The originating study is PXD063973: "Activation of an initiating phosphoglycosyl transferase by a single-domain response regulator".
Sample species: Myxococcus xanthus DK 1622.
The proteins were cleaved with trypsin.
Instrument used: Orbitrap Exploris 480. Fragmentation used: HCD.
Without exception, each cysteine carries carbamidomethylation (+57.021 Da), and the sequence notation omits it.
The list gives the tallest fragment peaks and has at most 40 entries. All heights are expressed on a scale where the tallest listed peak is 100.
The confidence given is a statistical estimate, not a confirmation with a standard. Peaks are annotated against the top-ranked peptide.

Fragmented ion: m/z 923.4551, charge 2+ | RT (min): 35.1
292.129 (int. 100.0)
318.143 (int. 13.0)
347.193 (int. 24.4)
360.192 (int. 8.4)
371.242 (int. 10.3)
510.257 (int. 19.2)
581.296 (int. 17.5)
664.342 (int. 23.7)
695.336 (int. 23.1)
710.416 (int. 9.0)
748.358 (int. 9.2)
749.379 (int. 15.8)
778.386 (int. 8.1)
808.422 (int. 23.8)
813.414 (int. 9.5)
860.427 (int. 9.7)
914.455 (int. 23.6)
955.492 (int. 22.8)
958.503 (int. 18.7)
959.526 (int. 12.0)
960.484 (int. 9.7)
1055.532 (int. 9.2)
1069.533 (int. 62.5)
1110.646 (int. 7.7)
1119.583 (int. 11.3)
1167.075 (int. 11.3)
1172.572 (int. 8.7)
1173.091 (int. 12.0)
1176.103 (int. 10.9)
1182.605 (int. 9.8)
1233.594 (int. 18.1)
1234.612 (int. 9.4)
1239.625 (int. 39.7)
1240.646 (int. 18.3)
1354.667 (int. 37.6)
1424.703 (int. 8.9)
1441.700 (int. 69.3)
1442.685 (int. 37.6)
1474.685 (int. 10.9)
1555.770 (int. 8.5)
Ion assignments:
y3 +AEK 347.193
y4 +Y 510.257
y5 +A 581.296
y6 +N 695.336
y7 +L 808.422
y8 +F 955.492
y9 +N 1069.533
y12 +DGI 1354.667
y13 +S 1441.700
y15(2+) +AL 813.414
b3 +GYA 292.129
prec-H2O(2+) 914.455
Shortlist:
* GYALSDGINFLNAYAEK: confident, 99%
Modifications: none
Monoisotopic mass: 1844.8945 Da
Explained intensity: 53%
Bond coverage: 11 of 16
Taxon: Myxococcus xanthus
Order taken from the database: G1-Y2, D6-I8, A15-K17